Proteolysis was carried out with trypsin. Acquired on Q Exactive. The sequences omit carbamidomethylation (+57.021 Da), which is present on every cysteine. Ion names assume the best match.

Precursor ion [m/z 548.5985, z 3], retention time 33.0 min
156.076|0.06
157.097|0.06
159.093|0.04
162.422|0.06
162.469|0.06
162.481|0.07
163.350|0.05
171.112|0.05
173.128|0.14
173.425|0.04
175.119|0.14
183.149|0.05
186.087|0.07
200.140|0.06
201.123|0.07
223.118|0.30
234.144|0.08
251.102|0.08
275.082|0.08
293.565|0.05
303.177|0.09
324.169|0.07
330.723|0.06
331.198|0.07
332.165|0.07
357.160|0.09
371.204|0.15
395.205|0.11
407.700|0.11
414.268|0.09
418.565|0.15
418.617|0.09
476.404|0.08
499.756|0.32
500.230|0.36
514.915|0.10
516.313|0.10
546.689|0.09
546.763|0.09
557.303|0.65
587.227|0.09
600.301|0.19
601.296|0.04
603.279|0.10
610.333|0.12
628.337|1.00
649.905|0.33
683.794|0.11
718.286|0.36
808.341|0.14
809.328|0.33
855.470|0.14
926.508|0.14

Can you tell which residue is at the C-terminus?
K, that is, lysine.

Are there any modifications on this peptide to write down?
No, there is none to report.

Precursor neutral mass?
From (m/z − 1.00728) × 3 we get 1642.774 Da.

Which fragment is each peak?
ion	m/z
y2+	234.144
b2+	275.082
SVH internal	324.169
y3+	371.204
ASVH internal	395.205
y5+	557.303
y6-H2O+	610.333
y6+	628.337
b6+	718.286
y8+	855.470
y9+	926.508

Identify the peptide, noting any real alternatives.
NCQSLDANLASVHSK
Posterior probability: 0.99
Lower-ranked matches: -

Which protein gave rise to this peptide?
Galactose-specific lectin nattectin-like (LOC113109306, A0A6P6Q5L2, Carassius auratus), residues 54 to 68.

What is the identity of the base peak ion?
Assignment for m/z 628.337: y6+, i.e. the last 6 residues (ASVHSK), charge 1+.